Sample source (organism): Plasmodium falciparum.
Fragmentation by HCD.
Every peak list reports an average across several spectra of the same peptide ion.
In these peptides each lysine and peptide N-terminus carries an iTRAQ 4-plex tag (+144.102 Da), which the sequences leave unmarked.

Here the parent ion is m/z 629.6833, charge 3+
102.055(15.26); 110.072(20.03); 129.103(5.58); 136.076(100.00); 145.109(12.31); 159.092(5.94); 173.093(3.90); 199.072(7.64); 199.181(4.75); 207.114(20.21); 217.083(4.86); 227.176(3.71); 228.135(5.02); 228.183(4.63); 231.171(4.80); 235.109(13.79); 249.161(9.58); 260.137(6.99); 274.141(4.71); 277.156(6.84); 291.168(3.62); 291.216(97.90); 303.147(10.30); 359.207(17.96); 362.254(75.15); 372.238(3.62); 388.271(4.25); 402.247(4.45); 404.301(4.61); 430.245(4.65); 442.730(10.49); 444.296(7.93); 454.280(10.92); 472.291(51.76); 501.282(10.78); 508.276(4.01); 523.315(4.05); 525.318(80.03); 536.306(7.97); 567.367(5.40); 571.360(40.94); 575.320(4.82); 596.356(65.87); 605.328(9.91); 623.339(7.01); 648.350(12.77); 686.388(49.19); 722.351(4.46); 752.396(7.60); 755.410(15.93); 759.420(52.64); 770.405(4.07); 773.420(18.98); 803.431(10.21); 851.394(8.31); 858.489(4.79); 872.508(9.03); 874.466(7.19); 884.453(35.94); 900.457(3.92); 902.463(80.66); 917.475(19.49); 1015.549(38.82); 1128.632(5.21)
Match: DVLVDSELLYAYAK [secure]
Modified residues: only the fixed ones
Formula: C82[13C]6H139N17[15N]2O26
Calculated monoisotopic mass: 1886.0281 Da
Labelled peaks: 291.216: y1, 362.254: y2, 525.318: y3, 596.356: y4, 759.420: y5, 872.508: y6, 260.137: b1, 359.207: b2, 472.291: b3, 571.360: b4, 686.388: b5, 773.420: b6, 902.463: b7, 1015.549: b8, 1128.632: b9, 454.280: b3-18, 755.410: b6-18, 884.453: b7-18, 444.296: a3, 874.466: a7, 199.072: int. SE-18, 199.181: int. LL-28, 207.114: int. YA-28, 217.083: int. SE, 227.176: int. LL, 235.109: int. YA, 249.161: int. LY-28, 277.156: int. LY, 102.055: imm(E), 136.076: imm(Y), 145.109: whole tag